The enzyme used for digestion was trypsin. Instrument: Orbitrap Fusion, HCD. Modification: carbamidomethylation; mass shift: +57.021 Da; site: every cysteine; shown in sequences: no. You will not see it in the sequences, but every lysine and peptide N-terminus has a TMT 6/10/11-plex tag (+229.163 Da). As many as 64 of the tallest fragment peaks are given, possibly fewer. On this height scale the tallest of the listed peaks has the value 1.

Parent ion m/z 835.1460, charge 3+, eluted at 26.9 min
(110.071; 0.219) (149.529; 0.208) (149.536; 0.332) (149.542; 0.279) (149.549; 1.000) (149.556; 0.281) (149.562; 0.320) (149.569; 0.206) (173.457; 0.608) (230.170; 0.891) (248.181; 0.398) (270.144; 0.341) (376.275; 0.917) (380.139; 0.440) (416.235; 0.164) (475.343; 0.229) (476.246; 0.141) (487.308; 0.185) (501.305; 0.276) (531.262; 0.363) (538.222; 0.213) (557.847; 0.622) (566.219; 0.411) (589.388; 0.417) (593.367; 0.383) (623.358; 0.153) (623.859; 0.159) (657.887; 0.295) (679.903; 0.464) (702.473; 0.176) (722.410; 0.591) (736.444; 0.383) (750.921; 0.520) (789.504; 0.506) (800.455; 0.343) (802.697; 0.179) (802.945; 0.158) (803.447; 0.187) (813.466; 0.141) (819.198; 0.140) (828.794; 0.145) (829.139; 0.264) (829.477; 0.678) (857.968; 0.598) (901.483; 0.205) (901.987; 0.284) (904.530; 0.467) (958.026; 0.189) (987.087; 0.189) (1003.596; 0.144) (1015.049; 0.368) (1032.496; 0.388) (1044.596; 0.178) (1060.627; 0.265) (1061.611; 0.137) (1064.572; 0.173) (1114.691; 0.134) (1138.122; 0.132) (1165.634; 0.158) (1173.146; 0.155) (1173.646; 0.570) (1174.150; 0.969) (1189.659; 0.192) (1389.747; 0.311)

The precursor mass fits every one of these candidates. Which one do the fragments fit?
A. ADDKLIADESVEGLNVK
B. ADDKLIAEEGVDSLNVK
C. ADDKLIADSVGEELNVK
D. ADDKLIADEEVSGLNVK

B, sequence ADDKLIAEEGVDSLNVK. The counts of b and y ions that match are 17 for A, 27 for B, 17 for C and 17 for D.

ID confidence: firm
Fragment matches:
m/z 230.17: whole tag
m/z 376.28: y(1)
m/z 416.24: b(2)
m/z 475.34: y(2)
m/z 501.31: b(5)++
m/z 531.26: b(3)
m/z 557.85: b(6)++
m/z 589.39: y(3)
m/z 593.37: b(7)++
m/z 657.89: b(8)++
m/z 702.47: y(4)
m/z 722.41: b(9)++
m/z 750.92: b(10)++
m/z 789.50: y(5)
m/z 800.46: b(11)++
m/z 829.14: parent-H2O+++
m/z 829.48: parent-NH3+++
m/z 857.97: b(12)++
m/z 901.48: b(13)++
m/z 901.99: b(13)++ M+1
m/z 904.53: y(6)
m/z 958.03: b(14)++
m/z 987.09: y(14)++
m/z 1003.60: y(7)
m/z 1015.05: b(15)++
m/z 1044.60: y(15)++
m/z 1060.63: y(8)
m/z 1064.57: b(16)++
m/z 1114.69: b(6)
m/z 1189.66: y(9)
m/z 1389.75: y(11)